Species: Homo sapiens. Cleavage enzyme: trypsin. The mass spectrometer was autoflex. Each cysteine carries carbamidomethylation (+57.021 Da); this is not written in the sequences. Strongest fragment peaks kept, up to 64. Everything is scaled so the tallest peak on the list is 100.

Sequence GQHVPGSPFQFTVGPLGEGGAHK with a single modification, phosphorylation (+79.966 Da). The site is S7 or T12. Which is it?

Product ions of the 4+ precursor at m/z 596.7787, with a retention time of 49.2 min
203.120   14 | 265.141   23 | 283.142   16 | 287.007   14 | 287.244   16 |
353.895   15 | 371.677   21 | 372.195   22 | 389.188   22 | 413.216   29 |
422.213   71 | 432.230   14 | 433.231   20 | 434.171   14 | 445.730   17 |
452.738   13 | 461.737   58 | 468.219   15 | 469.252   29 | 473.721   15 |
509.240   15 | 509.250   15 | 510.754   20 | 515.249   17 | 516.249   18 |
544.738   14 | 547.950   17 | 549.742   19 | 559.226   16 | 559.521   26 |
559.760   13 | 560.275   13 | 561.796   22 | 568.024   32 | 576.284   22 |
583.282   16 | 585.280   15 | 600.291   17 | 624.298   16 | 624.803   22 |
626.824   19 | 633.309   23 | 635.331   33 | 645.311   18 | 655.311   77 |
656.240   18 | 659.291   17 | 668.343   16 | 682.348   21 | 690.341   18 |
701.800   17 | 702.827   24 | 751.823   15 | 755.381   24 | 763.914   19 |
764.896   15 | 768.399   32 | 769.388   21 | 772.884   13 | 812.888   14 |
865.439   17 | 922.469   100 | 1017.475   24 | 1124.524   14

The site is S7, and the peptide is written GQHVPGS(ph)PFQFTVGPLGEGGAHK. With the modification on S7 there is a fit to y16 3+ at 547.950, y12 2+ at 561.796 and y13 2+ at 635.331; with it on T12 there is not.

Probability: 99%
Fragment ions:
| m/z | ion |
|---|---|
| 922.469 | y10 |
| 655.311 | y7 |
| 422.213 | b4 |
| 461.737 | y10 2+ |
| 635.331 | y13 2+ |
| 768.399 | y8 |
| 469.252 | y5 |
| 1017.475 | b10-H3PO4 |
| 633.309 | b12-H3PO4 2+ |
| 561.796 | y12 2+ |
| 576.284 | b6 |
| 433.231 | y9 2+ |
| 626.824 | y13-NH3 2+ |
| 645.311 | b7-H3PO4 |
| 516.249 | y20 4+ |
| 547.950 | y16 3+ |
| 865.439 | y9 |
| 751.823 | b14-NH3 2+ |
| 509.250 | b10-H3PO4 2+ |
| 772.884 | y15 2+ |
| 452.738 | y10-H2O 2+ |